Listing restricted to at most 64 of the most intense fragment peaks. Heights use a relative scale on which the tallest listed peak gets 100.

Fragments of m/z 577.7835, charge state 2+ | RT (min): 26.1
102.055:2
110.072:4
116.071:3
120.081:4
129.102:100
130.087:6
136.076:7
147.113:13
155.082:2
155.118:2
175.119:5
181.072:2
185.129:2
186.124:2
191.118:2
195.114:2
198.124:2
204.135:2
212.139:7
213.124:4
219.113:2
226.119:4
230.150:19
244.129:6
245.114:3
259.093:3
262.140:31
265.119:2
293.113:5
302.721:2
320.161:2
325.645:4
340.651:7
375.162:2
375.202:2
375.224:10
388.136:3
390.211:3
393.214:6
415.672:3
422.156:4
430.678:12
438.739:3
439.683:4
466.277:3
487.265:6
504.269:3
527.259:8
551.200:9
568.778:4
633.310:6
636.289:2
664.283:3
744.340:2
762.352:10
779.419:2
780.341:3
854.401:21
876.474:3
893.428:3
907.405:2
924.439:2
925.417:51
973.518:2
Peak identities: 147.11 (y_1 +K); 262.14 (y_2 +N(deam)); 375.22 (y_3 +I); 504.27 (y_4 +E); 633.31 (y_5 +E); 762.35 (y_6 +E); 925.42 (y_7 +Y); 527.26 (y_8++ +K); 230.15 (b_2 +TK); 393.21 (b_3 +Y); 780.34 (b_6 +EEE); 893.43 (b_7 +I); 129.10 (y_1-H2O); 130.09 (y_1-NH3); 244.13 (y_2-H2O); 245.11 (y_2-NH3); 744.34 (y_6-H2O); 907.41 (y_7-H2O); 212.14 (b_2-H2O); 213.12 (b_2-NH3); 375.20 (b_3-H2O); 568.78 (precursor-H2O++); 259.09 (internal EE); 265.12 (internal YE-CO); 293.11 (internal YE); 388.14 (internal EEE); 422.16 (internal YEE); 551.20 (internal YEEE); 102.06 (immonium E); 136.08 (immonium Y)
Possible peptides:
1) TKYEEEIN(deam)K - 99%
Monoisotopic mass: 1153.5503 Da; Error: +1.9 ppm; Bond coverage: 8 of 8; From protein: Keratin, type II cytoskeletal 4 (KRT4, P19013); Location: 225-233; Protein's organism: Homo sapiens; Order taken from the database: none

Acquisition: Sample source (organism): Homo sapiens. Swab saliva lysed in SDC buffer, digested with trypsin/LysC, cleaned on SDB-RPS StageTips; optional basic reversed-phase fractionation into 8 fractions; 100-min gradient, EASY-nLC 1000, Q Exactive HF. Sample details: material: saliva; clinical group: healthy; fraction: 8. The proteins underwent trypsin digestion. Precursors were fragmented using HCD.